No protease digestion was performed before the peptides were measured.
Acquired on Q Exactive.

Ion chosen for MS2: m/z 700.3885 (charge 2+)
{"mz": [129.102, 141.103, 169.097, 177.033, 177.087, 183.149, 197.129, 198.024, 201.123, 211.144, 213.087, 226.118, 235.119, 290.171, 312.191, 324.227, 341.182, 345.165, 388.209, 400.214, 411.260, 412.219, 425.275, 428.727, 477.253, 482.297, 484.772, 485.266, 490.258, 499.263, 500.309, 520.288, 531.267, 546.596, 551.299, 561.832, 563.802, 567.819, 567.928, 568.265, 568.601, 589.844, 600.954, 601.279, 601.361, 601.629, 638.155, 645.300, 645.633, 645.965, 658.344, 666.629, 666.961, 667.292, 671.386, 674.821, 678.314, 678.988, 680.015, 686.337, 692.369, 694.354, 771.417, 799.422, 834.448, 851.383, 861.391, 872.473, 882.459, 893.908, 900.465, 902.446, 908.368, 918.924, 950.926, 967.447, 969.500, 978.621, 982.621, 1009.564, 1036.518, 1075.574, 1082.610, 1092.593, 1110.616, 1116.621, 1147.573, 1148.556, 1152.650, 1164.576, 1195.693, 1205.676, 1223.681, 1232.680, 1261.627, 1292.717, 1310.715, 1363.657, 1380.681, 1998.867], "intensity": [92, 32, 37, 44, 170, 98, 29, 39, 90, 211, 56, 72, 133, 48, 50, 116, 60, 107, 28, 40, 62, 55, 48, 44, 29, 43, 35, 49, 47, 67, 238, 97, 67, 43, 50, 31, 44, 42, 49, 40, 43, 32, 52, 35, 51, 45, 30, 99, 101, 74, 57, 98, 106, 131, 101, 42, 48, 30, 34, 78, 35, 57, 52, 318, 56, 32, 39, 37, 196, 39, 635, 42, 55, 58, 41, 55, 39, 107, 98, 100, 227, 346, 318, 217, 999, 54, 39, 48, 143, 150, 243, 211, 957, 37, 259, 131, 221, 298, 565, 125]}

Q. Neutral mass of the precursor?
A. Result 1398.762 Da; calc: (m/z − 1.00728) × 2.

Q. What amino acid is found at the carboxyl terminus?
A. That is alanine (A).

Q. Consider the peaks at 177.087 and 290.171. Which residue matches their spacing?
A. The observed gap, 113.084, agrees with the residue mass of leucine or isoleucine (L/I), 113.084.

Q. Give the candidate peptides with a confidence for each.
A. APDKHHITPLLSA
Posterior probability: 0.99
Runners-up: none in contention

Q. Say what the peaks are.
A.
mz,ion
1110.616,b10
1223.681,b11
900.465,b8
1082.610,a10
799.422,b7
1195.693,a11
500.309,y5
1310.715,b12
1092.593,b10-H2O
1205.676,b11-H2O
211.144,PL internal
882.459,b8-H2O
177.087,y2
1292.717,b12-H2O
324.227,PLL internal
183.149,PL-CO internal
201.123,LS internal
686.337,b6
499.263,b9(2+)
531.267,b5-H2O
411.260,PLLS internal
341.182,PDK internal
658.344,a6
213.087,PD internal
412.219,b4
601.361,y6
312.191,ITP internal
290.171,y3
425.275,ITPL internal
490.258,b9-H2O(2+)
482.297,y5-H2O
400.214,b7(2+)
169.097,b2
872.473,a8
141.103,a2
388.209,HHI internal

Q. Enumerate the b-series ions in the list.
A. b2, b4, b6, b7, b8, b9, b10, b11 and b12.

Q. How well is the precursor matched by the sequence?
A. m/z calculated: 700.3883. Resulting error: +0.4 ppm.

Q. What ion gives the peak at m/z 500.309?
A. m/z 500.309 is labelled y5, which refers to the last 5 residues (PLLSA), charge 1+.